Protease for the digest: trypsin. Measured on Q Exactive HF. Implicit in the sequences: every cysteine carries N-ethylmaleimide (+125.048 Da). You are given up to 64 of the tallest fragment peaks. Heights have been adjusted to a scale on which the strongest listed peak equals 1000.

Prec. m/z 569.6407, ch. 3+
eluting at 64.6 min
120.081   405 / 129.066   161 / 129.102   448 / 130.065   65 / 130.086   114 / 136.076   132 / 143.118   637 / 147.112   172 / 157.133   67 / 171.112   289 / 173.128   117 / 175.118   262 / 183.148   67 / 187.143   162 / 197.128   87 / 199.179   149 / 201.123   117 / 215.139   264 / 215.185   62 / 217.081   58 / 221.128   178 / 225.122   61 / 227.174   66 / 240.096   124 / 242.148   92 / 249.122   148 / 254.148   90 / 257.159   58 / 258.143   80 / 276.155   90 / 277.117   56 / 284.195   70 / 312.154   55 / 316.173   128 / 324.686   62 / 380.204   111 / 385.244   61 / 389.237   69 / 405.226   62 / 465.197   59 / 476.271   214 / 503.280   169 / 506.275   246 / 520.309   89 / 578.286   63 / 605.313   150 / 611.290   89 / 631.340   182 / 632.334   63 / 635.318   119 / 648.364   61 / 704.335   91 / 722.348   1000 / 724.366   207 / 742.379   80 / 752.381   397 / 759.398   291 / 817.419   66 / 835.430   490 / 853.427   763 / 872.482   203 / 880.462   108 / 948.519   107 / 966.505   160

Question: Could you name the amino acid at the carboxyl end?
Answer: That is arginine (R).

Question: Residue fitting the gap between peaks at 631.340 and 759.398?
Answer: Difference 128.058, in line with glutamine (Q) (residue mass 128.059).

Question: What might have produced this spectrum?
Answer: KSSSLQQLISETMVR
Probability correct: 0.99
Runners-up: none close

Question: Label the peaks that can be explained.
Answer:
ion	m/z
y(1)	175.118
y(2)-NH3	257.159
b(6)(2+)	316.173
b(7)(2+)	380.204
y(3)	405.226
b(5)	503.280
y(4)	506.275
b(6)	631.340
y(5)	635.318
y(6)-H2O	704.335
y(6)	722.348
b(7)-NH3	742.379
b(7)	759.398
y(7)-H2O	817.419
y(7)	835.430
b(8)	872.482
y(8)	948.519
Looks chimeric with: GLITFESLEK (2+), giving y(1) 147.112, b(2) 171.112, y(2) 276.155, b(3) 284.195, b(4) 385.244, y(3) 389.237, y(4) 476.271, y(5) 605.313, y(6) 752.381, y(7) 853.427